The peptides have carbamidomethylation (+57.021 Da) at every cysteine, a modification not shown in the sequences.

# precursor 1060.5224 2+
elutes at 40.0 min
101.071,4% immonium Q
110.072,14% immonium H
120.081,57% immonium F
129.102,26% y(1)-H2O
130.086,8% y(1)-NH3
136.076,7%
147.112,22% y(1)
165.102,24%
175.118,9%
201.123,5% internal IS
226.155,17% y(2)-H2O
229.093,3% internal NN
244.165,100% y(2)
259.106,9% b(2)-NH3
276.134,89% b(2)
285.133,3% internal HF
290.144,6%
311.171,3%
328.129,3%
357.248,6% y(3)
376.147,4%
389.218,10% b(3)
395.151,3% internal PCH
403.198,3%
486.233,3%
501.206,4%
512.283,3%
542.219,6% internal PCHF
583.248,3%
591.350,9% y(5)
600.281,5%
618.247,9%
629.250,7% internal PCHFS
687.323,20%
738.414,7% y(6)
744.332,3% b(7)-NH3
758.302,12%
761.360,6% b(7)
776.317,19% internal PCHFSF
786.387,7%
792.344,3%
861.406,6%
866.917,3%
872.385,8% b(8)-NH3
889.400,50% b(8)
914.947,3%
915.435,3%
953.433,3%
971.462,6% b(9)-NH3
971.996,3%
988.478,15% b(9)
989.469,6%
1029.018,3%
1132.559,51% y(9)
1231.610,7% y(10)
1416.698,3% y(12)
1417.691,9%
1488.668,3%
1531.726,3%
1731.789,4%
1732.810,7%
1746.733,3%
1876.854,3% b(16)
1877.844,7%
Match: FQISNNGQVPCHFSFIPK
Est. probability: 99%
Modifications: only the fixed ones | Molecular formula: C97H142N26O26S | Calculated monoisotopic mass: 2119.0309 Da | Bond coverage: 11 of 17

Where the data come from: The sample analysed here came from Homo sapiens. Recorded for this sample: run type: fraction series; strain: MHCC97H; material: cells; health: hepatocellular carcinoma; method: Q Exactive, data-dependent LC-MS/MS. The data were collected using HCD fragmentation.